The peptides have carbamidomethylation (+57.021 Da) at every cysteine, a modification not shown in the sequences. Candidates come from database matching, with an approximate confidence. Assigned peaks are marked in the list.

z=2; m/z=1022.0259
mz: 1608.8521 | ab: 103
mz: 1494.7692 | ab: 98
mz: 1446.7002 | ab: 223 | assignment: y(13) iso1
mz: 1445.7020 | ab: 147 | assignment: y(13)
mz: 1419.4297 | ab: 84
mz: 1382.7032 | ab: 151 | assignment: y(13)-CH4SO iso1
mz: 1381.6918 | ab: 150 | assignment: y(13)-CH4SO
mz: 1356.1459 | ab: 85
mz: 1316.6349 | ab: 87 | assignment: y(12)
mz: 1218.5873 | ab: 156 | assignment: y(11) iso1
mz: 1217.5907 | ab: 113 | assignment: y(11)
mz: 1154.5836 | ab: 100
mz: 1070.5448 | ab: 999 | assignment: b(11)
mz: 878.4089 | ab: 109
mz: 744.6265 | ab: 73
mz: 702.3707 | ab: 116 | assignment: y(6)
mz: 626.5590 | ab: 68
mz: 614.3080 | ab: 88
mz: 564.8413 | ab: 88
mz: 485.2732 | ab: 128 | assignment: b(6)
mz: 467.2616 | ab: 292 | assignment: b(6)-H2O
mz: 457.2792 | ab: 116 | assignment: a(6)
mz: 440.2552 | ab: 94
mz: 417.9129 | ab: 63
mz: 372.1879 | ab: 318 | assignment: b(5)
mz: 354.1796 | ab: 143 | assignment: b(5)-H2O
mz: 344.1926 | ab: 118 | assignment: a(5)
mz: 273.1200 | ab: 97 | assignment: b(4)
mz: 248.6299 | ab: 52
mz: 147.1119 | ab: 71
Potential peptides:
- SAGGVLIEVM[+15.9949]PGVDEAVVER (90%)
Molecular formula: C87H147N23O31S
Calculated mass: 2042.0354 Da
Error: +0.9 ppm
Cleavages seen: 8 of 19
From protein: Heat-shock protein Hsp33 (B9G79_12500, A0A1Z3NA44)
Measured neutral mass: 2042.037 Da
Residues whose order the peaks leave open: S1-G4, M10-P11, G12-D14, E15-R20

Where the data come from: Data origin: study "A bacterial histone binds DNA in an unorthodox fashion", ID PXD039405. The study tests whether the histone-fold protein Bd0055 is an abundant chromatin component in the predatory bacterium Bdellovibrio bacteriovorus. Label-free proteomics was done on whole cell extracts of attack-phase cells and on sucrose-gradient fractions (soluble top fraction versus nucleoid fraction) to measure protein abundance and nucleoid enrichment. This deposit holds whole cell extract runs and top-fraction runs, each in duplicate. Recorded for this sample: organism: Bdellovibrio bacteriovorus; material: cells; extract: whole cell extract; method: Q Exactive, HCD, 120 min gradient. For digestion, trypsin was used. Which fragmentation method? HCD.